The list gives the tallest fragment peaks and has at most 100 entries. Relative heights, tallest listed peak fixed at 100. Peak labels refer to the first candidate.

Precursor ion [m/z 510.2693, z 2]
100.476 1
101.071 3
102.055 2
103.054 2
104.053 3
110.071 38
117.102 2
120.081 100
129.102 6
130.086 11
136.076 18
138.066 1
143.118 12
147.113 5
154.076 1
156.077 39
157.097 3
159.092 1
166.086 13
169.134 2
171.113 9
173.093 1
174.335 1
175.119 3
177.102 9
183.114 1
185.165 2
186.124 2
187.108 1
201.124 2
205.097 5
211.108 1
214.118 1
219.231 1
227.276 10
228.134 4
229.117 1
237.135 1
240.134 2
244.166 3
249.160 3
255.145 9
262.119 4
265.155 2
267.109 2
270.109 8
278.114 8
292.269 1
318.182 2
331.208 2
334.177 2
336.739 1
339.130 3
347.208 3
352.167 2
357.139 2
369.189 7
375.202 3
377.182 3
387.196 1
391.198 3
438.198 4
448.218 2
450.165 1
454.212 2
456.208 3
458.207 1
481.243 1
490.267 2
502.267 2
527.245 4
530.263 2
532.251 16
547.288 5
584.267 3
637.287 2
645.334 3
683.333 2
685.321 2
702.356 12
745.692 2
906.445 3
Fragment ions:
156.077,y1
255.145,y2
369.189,y3
532.251,y4
645.334,y5
702.356,y6
906.445,y8
171.113,b2
318.182,b3
375.202,b4
138.066,y1-H2O
237.135,y2-H2O
143.118,a2
347.208,a4
177.102,GF-CO internal
186.124,NV-CO internal
205.097,GF internal
214.118,NV internal
262.119,GFG internal
278.114,YN internal
334.177,GIY internal
377.182,YNV internal
391.198,IYN internal
448.218,GIYN internal
481.243,FGIY internal
490.267,IYNV internal
110.071,imm H
120.081,imm F
136.076,imm Y
Proposed peptides:
* LGFGIYNVH - confident
Molecular formula: C49H70N12O12; Share of listed intensity explained: 68%; Observed mass: 1018.524 Da; Residues the ladder does not order: none

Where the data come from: Enzymatic digestion was performed using trypsin. Fragmentation | HCD.